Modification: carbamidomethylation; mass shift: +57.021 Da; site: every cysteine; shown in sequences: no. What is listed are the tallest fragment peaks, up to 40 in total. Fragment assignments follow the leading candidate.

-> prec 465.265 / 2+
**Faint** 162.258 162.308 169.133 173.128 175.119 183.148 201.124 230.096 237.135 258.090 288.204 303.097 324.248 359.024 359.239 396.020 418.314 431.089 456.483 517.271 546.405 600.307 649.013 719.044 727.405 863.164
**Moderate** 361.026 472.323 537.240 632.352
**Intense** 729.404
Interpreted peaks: 175.119 is y1 | 288.204 is y2 | 359.239 is y3 | 472.323 is y4 | 632.352 is y5 | 729.404 is y6 | 201.124 is b2 | 173.128 is a2 | 230.096 is internal-PC-CO | 258.090 is internal-PC
Best candidate: LSPCLALR
ID confidence: high
Intensity explained: 65%
Cleavages seen: 6 of 7
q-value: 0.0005
From protein: Active breakpoint cluster region-related protein isoform X1 (LOC113049730, A0A6P6K8A8)
Location: 190-197
Observed mass: 928.515 Da
Stretches of unproven order: L1-S2

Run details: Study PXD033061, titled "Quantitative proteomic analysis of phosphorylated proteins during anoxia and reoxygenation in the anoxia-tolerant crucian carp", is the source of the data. Sample organism: Carassius carassius. Conditions of this sample: material: brain; extract: phosphopeptides (TiO2 enrichment). Proteins were subjected to digestion with trypsin. Measured on Q Exactive.